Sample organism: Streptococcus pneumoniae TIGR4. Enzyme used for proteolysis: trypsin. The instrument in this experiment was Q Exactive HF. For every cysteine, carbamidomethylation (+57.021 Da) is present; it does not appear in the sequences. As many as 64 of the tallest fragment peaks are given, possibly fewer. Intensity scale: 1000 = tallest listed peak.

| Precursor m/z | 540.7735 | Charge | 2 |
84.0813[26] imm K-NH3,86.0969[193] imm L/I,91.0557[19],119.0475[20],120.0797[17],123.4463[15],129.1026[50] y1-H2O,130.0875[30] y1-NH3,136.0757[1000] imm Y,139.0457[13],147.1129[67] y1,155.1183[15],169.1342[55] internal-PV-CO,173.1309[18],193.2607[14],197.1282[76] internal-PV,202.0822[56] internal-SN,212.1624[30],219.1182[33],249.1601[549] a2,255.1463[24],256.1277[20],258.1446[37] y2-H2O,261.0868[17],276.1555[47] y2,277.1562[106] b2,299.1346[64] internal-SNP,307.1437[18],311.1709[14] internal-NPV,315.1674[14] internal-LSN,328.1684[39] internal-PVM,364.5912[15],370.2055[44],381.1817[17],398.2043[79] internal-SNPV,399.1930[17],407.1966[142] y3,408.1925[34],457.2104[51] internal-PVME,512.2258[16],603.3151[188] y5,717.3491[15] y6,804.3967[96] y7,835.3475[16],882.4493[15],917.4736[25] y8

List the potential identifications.
* YLSNPVMEK (99%)

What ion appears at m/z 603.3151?
m/z 603.3151, ion y5, the last 5 residues (PVMEK), charge 1+.

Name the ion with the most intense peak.
The signal at m/z 136.0757 corresponds to imm Y, namely the immonium ion of tyrosine.